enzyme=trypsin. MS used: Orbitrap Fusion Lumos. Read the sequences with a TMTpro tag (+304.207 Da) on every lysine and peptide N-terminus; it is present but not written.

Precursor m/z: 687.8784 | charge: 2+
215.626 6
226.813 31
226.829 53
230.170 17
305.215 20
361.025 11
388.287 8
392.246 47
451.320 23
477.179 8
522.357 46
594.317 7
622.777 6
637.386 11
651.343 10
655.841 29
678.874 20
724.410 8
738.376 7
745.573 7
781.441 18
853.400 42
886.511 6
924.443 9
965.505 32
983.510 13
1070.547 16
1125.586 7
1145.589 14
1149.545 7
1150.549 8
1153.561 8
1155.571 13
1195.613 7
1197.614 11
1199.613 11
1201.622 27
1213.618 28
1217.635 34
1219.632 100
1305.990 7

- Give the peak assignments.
  y1	451.320
y2	522.357
y3	637.386
y4	724.410
y5	781.441
y6	983.510
b1	392.246
b2	594.317
b3	651.343
b4	738.376
b5	853.400
b6	924.443
y6-H2O	965.505
precursor-H2O^2	678.874
tag ion	305.215

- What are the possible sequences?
  SW[Oxidation]GSDAK (90%)

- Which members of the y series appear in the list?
  y1, y2, y3, y4, y5 and y6.

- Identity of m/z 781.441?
  The signal at m/z 781.441 is annotated y5: the last 5 residues (GSDAK), charge 1+.

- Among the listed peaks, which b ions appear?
  b1, b2, b3, b4, b5 and b6.